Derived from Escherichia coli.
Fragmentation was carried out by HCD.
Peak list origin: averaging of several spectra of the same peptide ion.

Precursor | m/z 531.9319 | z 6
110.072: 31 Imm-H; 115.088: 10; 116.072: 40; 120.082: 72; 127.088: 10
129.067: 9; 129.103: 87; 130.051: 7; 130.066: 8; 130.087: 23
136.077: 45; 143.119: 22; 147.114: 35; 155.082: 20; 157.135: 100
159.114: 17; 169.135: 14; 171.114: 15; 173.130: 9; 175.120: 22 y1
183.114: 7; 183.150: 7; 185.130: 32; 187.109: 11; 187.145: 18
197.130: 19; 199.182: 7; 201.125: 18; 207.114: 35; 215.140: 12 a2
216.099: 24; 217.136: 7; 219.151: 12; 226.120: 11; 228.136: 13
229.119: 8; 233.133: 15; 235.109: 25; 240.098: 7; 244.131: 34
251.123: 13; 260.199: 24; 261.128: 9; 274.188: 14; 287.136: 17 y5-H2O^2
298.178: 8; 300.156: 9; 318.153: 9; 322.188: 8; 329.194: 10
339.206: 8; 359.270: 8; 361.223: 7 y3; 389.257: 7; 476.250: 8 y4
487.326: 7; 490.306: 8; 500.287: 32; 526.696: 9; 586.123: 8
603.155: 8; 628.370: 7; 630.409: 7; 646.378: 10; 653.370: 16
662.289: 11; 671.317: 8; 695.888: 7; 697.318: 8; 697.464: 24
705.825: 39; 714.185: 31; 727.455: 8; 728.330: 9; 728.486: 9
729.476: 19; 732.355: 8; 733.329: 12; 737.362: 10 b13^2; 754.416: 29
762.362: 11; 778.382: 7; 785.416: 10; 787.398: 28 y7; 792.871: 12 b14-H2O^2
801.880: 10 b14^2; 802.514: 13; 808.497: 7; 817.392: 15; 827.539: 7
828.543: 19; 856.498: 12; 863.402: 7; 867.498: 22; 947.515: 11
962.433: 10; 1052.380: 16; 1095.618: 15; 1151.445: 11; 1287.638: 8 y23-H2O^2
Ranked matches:
1. ELSHKLDHEPSAEEIAEQLDKPVDDVSR, probability 60%